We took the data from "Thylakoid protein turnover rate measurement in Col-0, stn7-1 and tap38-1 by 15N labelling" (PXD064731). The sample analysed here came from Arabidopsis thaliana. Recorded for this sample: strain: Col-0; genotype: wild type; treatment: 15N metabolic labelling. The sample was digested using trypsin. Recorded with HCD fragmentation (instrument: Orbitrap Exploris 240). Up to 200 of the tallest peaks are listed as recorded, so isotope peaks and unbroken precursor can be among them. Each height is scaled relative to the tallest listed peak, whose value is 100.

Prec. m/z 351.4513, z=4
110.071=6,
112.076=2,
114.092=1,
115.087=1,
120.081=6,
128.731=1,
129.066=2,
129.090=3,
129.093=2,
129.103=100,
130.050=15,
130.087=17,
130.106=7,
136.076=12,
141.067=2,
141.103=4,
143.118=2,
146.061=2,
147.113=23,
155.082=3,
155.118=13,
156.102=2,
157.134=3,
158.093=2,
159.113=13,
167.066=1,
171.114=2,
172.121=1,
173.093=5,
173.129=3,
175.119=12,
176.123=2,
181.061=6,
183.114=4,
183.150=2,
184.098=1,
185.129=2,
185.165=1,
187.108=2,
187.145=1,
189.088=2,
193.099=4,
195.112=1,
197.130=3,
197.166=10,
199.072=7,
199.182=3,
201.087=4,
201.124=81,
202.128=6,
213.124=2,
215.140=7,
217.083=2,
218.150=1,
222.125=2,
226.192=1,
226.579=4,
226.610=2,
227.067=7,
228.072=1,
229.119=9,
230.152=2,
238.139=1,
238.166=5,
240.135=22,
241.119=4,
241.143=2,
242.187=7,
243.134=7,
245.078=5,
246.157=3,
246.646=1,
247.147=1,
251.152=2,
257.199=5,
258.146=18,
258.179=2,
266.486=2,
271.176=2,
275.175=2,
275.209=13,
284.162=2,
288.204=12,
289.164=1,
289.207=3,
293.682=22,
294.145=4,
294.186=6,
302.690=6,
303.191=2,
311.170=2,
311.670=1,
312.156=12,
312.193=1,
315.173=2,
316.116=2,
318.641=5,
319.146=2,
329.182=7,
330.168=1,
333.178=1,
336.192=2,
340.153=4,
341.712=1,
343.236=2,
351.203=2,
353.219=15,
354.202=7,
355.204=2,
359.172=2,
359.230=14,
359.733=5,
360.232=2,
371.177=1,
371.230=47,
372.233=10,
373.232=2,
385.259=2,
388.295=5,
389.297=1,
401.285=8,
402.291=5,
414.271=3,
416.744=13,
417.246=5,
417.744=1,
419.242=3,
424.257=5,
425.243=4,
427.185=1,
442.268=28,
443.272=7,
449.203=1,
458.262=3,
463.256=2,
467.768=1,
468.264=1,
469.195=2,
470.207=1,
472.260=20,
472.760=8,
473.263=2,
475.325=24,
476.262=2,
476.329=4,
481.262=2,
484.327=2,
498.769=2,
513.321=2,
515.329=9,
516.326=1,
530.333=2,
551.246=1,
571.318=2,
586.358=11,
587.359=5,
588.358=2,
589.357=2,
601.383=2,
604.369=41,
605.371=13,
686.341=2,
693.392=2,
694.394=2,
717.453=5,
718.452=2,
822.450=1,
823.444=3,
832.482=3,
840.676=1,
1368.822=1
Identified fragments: 147.113: y1 | 275.209: y2 | 388.295: y3 | 475.325: y4 | 238.166: y4 2+ | 159.113: y4 3+ | 604.369: y5 | 302.690: y5 2+ | 717.453: y6 | 359.230: y6 2+ | 832.482: y7 | 416.744: y7 2+ | 481.262: y8 2+ | 258.146: b2 | 371.230: b3 | 442.268: b4 | 686.341: b6 | 129.103: y1-H2O | 130.087: y1-NH3 | 257.199: y2-H2O | 258.179: y2-NH3 | 586.358: y5-H2O | 293.682: y5-H2O 2+ | 472.260: y8-H2O 2+ | 240.135: b2-H2O | 241.119: b2-NH3 | 353.219: b3-H2O | 354.202: b3-NH3 | 424.257: b4-H2O | 425.243: b4-NH3 | 213.124: b4-NH3 2+ | 230.152: a2 | 343.236: a3 | 414.271: a4 | 468.264: precursor 3+ | 157.134: internal-LA-CO | 173.093: internal-AE-CO | 173.129: internal-SL-CO | 183.114: internal-SL-H2O | 185.129: internal-LA | 189.088: internal-ES-CO | 199.072: internal-ES-H2O | 201.087: internal-AE | 201.124: internal-SL | 215.140: internal-EL-CO | 217.083: internal-ES | 227.067: internal-ED-H2O | 229.119: internal-DI | 242.187: internal-LK | 243.134: internal-EL | 245.078: internal-ED | 312.156: internal-IES-H2O | 316.116: internal-AED | 330.168: internal-IES | 458.262: internal-ESLK | 130.106: y1-H2O M+1 | 202.128: internal-SL M+1 | 228.072: internal-ED-H2O M+1 | 294.186: y5-H2O 2+ M+1 | 303.191: y5 2+ M+1 | 355.204: b3-NH3 M+1 | 359.733: y6 2+ M+1 | 360.232: y6 2+ M+2 | 372.233: b3 M+1 | 389.297: y3 M+1 | 417.246: y7 2+ M+1 | 417.744: y7 2+ M+2 | 443.272: b4 M+1 | 472.760: y8-H2O 2+ M+1 | 473.263: y8-H2O 2+ M+2 | 476.329: y4 M+1 | 587.359: y5-H2O M+1 | 588.358: y5-H2O M+2 | 605.371: y5 M+1 | 718.452: y6 M+1
First choice: KELAEDIESLKK, 99%
PTMs: none
Monoisotopic mass: 1401.7715 Da
Precursor error: +3.3 ppm
Intensity explained: 73%
Cleavages seen: 10 of 11
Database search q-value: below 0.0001